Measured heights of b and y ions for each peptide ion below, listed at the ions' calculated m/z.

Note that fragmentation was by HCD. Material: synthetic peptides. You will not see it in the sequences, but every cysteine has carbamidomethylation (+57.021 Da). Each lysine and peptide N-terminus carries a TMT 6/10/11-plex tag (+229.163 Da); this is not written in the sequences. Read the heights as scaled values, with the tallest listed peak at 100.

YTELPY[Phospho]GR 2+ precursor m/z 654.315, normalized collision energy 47
175.119; 53 (y1+)
232.140; 20 (y2+)
286.615; 2 (y4++)
393.234; 38 (b1+)
475.170; 8 (y3+)
494.281; 31 (b2+)
572.223; 47 (y4+)
623.324; 100 (b3+)
685.307; 34 (y5+)
736.408; 30 (b4+)
814.349; 2 (y6+)
833.461; 3 (b5+)
915.397; 9 (y7+)

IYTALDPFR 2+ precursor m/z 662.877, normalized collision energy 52
175.119; 100 (y1+)
322.187; 9 (y2+)
343.254; 33 (b1+)
419.240; 64 (y3+)
506.318; 13 (b2+)
607.365; 11 (b3+)
678.402; 6 (b4+)
906.513; 2 (b6+)

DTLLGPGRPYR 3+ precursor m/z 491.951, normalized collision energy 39
175.119; 45 (y1+)
218.121; 4 (y3++)
338.182; 4 (y2+)
345.197; 23 (b1+)
373.209; 12 (y6++)
401.720; 11 (y7++)
435.235; 50 (y3+)
446.245; 84 (b2+)
458.262; 9 (y8++)
514.804; 7 (y9++)
520.309; 11 (b8++)
559.329; 100 (b3+)
565.327; 48 (y10++)
568.835; 4 (b9++)
648.358; 2 (y5+)
650.367; 5 (b10++)
672.413; 21 (b4+)
729.434; 25 (b5+)
745.410; 4 (y6+)
802.432; 9 (y7+)
883.509; 2 (b7+)
915.516; 4 (y8+)

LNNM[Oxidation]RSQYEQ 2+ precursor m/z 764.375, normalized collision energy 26
147.076; 13 (y1+)
276.119; 5 (y2+)
343.254; 18 (b1+)
437.742; 6 (b5++)
439.182; 6 (y3+)
457.297; 7 (b2+)
481.258; 4 (b6++)
545.287; 7 (b7++)
571.340; 6 (b3+)
626.819; 13 (b8++)
654.273; 3 (y5+)
691.340; 100 (b9++)
718.376; 10 (b4+)
810.374; 5 (y6+)
874.477; 4 (b5+)
1071.452; 5 (y8+)
1089.567; 3 (b7+)
1185.495; 16 (y9+)
1381.673; 6 (b9+)

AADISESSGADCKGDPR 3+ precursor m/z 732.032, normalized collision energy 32
175.119; 4 (y1+)
272.172; 100 (y2+)
301.207; 2 (b1+)
372.244; 1 (b2+)
481.258; 1 (y6++)
487.271; 6 (b3+)
600.355; 2 (b4+)
816.430; 2 (b6+)
961.962; 88 (b15++)
1233.580; 2 (b11+)

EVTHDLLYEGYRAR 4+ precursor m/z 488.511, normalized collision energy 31
175.119; 10 (y1+)
246.156; 3 (y2+)
311.675; 31 (y5++)
348.698; 20 (b4++)
359.213; 11 (b1+)
376.196; 3 (y6++)
406.211; 77 (b5++)
457.728; 21 (y7++)
458.281; 17 (b2+)
462.753; 21 (b6++)
464.905; 24 (y11+++)
498.588; 3 (y12+++)
514.270; 45 (y8++)
519.295; 10 (b7++)
531.611; 3 (y13+++)
559.329; 59 (b3+)
570.812; 69 (y9++)
600.827; 4 (b8++)
622.342; 3 (y5+)
628.325; 100 (y10++)
696.855; 13 (y11++)
747.378; 4 (y12++)
914.448; 1 (y7+)

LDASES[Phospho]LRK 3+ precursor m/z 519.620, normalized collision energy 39
266.692; 14 (y2++)
323.234; 75 (y3++)
343.254; 24 (b1+)
376.276; 87 (y1+)
458.281; 100 (b2+)
529.318; 45 (b3+)
616.350; 46 (b4+)
745.393; 17 (b5+)

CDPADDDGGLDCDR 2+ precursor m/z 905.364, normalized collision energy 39
175.119; 42 (y1+)
290.146; 4 (y2+)
390.201; 24 (b1+)
450.177; 54 (y3+)
505.228; 100 (b2+)
565.203; 5 (y4+)
602.281; 2 (b3+)
673.318; 5 (b4+)
678.288; 1 (y5+)
735.309; 2 (y6+)
788.345; 12 (b5+)
792.331; 45 (y7+)
903.372; 6 (b6+)
907.357; 14 (y8+)
1018.398; 7 (b7+)
1022.384; 10 (y9+)
1075.420; 1 (b8+)
1132.441; 4 (b9+)
1137.411; 2 (y10+)
1245.526; 1 (b10+)
1305.501; 20 (y12+)
1360.552; 2 (b11+)

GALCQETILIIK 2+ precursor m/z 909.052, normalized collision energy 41
287.192; 42 (b1+)
358.229; 45 (b2+)
376.276; 100 (y1+)
471.313; 31 (b3+)
489.360; 38 (y2+)
602.444; 15 (y3+)
631.344; 23 (b4+)
715.528; 17 (y4+)
759.402; 17 (b5+)
888.445; 37 (b6+)
929.660; 5 (y6+)
989.492; 42 (b7+)
1102.576; 29 (b8+)
1215.661; 22 (b9+)
1328.745; 5 (b10+)

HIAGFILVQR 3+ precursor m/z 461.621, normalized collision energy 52
175.119; 32 (y1+)
184.118; 6 (b1++)
240.660; 3 (b2++)
276.179; 1 (b3++)
303.178; 9 (y2+)
367.229; 100 (b1+)
402.246; 11 (y3+)
480.313; 18 (b2+)
515.330; 13 (y4+)
551.350; 11 (b3+)
608.372; 13 (b4+)
628.414; 3 (y5+)

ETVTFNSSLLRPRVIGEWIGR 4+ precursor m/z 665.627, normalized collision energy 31
175.119; 50 (y1+)
559.329; 50 (b3+)
660.377; 100 (b4+)
710.402; 50 (b17+++)
772.428; 50 (b18+++)
829.130; 100 (b20+++)